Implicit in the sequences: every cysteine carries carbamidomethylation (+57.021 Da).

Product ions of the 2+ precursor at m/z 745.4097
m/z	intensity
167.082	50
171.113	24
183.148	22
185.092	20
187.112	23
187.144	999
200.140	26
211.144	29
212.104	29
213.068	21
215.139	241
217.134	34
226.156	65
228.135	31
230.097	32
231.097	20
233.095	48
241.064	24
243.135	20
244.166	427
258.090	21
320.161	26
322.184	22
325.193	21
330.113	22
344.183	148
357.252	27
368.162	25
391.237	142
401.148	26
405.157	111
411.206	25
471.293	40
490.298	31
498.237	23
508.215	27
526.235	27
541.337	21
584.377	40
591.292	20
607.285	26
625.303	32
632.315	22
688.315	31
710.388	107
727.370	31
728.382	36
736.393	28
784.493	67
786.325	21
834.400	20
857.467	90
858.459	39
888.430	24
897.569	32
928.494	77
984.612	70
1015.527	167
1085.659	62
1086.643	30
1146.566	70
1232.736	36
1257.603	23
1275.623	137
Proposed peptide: CPFTSISIINLPK
Conf.: 0.99
Modified residues: only the fixed ones | Formula: C68H112N16O19S | Monoisotopic mass: 1488.8010 Da | Share of listed intensity explained: 26% | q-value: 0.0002 | Precursor neutral mass: 1488.805 Da | Residues whose order the peaks leave open: C1-P2, S7-I8, P12-K13
Peak identities: {"y2-H2O": 226.16, "a2": 230.10, "y2": 244.17, "b2": 258.09, "y3": 357.25, "b3": 405.16, "y4": 471.29, "y5": 584.38, "b6-H2O": 688.32, "precursor-H2O^2": 736.39, "y7": 784.49, "b8-H2O": 888.43, "y8": 897.57, "y9": 984.61, "y10": 1085.66, "y11": 1232.74}

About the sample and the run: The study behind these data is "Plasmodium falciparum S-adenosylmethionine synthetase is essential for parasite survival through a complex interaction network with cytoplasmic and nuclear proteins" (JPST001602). Sample details: organism: Plasmodium falciparum; strain: NF54; extract: streptavidin pull-down of biotinylated proteins; method: nanoLC-MS/MS Orbitrap Exploris 480 DDA positive mode. Proteins were digested with trypsin. Fragmentation used: HCD.